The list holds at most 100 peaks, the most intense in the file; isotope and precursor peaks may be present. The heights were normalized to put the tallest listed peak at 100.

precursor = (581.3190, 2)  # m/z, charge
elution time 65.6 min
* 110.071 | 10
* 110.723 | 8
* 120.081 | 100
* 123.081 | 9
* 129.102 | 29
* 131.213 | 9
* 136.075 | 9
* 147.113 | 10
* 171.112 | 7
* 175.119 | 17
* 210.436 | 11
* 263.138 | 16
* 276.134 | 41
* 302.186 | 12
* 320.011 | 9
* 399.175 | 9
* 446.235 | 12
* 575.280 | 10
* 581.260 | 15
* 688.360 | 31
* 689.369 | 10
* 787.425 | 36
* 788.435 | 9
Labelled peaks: 175.119 [y1 +R] | 446.235 [y4 +GVD] | 575.280 [y5 +E] | 688.360 [y6 +L] | 787.425 [y7 +V] | 276.134 [b3 +GAF] | 120.081 [imm(F)] | 689.369 [y6 13C]
What it could be:
  GAFVVLEGVDR | 99%
Modifications: none
Monoisotopic mass: 1160.6190 Da
Precursor mass error: +3.8 ppm
Explained intensity: 60%
Taxon: Phaeodactylum tricornutum
Neutral mass: 1160.623 Da
Order not fixed by the main ion series: G1-F3, G8-D10

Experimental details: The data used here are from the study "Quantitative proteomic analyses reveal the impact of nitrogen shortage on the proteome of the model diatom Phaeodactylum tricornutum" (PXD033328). Source organism: Phaeodactylum tricornutum. Protease used: trypsin. Instrument: Q Exactive HF (fragmentation by HCD).